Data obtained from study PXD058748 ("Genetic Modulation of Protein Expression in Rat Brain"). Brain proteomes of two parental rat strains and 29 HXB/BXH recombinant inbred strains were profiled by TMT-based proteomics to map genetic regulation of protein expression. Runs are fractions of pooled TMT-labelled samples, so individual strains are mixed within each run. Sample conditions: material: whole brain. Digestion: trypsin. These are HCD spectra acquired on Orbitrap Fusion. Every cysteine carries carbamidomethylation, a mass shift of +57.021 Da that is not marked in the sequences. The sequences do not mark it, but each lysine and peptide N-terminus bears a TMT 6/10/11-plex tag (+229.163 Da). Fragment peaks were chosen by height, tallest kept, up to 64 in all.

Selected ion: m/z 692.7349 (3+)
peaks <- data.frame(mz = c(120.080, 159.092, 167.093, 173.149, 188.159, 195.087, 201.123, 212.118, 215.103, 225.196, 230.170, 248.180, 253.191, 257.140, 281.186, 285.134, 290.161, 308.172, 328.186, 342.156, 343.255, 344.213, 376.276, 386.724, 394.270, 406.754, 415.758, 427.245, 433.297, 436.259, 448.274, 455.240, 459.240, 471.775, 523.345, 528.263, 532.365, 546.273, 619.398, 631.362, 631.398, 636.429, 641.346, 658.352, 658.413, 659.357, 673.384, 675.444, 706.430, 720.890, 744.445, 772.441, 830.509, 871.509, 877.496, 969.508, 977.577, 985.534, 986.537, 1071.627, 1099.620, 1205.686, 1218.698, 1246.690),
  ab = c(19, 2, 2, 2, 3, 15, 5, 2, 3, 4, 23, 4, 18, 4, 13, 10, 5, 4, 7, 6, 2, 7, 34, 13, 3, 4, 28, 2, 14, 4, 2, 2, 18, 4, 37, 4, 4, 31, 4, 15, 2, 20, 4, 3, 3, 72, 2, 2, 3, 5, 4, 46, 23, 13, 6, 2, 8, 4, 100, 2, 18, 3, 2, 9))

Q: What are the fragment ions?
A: y1 (376.276), y2 (523.345), y3 (636.429), y5 (830.509), y5^2 (415.758), y6 (977.577), y8 (1205.686), b1 (344.213), b2 (459.240), b3 (546.273), b4 (659.357), b5 (772.441), b6 (871.509), b7 (986.537), b8 (1099.620), b9 (1246.690), b11^2 (720.890), y3-NH3 (619.398), y4-H2O (675.444), b3-H2O (528.263), b4-H2O (641.346), b7-NH3 (969.508), a4 (631.362), a5 (744.445), a8 (1071.627), a9 (1218.698), int. HG-CO (167.093), int. HG (195.087), int. SI (201.123), int. VD (215.103), int. FH-CO (257.140), int. FH (285.134), int. HGL (308.172), int. IVD (328.186), int. FHG (342.156), int. IFHG (455.240), immonium F (120.080), tag ion (230.170)

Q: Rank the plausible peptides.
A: NDSIIVDIFHGLFK - firm, 99%

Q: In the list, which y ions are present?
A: y1, y2, y3, y5, y6 and y8.